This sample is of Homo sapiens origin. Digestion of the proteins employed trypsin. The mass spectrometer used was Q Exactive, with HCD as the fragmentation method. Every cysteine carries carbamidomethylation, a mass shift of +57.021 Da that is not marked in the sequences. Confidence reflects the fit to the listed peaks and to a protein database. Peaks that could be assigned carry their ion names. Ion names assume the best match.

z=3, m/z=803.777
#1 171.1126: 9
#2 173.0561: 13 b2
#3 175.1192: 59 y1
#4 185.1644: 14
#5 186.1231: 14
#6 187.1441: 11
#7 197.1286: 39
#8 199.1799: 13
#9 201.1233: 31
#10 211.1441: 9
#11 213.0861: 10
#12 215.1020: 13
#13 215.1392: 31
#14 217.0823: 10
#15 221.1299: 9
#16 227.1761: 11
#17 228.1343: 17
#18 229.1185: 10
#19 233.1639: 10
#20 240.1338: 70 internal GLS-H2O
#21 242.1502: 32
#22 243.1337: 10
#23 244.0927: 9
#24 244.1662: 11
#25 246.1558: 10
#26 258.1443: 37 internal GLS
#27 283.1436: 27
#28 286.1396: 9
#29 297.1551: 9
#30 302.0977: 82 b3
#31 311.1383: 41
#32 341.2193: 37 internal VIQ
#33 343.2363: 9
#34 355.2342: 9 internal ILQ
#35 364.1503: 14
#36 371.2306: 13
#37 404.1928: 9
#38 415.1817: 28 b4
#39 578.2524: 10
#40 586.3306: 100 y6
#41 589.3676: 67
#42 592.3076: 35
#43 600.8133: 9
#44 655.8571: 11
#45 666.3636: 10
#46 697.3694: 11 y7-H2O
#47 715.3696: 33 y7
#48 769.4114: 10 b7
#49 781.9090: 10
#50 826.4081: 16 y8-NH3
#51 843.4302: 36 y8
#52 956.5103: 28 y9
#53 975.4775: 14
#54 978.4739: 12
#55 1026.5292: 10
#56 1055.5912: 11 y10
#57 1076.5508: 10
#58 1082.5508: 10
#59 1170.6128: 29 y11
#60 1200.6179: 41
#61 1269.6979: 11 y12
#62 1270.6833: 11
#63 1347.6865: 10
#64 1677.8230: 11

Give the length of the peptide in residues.
Length: 23 residues.

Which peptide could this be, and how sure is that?
N(+0.98)GEILQISVGKVDVIQEPGLSGR (firm, 98%)

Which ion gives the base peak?
Identity of m/z 586.3306: y6 - the last 6 residues (PGLSGR), charge 1+.

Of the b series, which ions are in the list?
b2, b3, b4 and b7.